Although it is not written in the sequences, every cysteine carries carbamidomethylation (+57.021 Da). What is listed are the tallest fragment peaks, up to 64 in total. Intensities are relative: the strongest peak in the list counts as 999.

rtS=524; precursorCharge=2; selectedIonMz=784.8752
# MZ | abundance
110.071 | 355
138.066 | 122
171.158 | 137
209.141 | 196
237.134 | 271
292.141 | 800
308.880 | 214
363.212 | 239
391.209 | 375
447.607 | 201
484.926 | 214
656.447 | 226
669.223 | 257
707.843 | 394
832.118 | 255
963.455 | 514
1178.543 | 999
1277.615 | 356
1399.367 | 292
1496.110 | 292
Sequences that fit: {"PGHVSQTSTEQQNR": "90%"}
Chemical formula: C62H101N23O25
Theoretical neutral mass: 1567.7339 Da
Precursor error: +1.2 ppm
Intensity explained: 67%
Backbone bonds with an ion: 4 of 13
Species: Mus musculus
Measured neutral mass: 1567.736 Da
Residues whose order the peaks leave open: P1-G2, S5-Q6, T7-R14
Peak annotations:
110.071 → imm H
209.141 → int. HV-CO
237.134 → int. HV
292.141 → b3
363.212 → a4
391.209 → b4
707.843 → y12++
963.455 → y8
1178.543 → y10
1277.615 → y11

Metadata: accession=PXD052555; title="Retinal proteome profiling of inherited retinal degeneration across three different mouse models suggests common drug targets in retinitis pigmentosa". Source species: Mus musculus. Experimental condition: material: retina; genotype: wild type; health: healthy; time: postnatal day 38; setting: dark rearing to postnatal day 28, then cyclic light rearing for 9 days; sex: female. The digesting enzyme was trypsin. Precursors were fragmented using HCD; instrument: Q Exactive.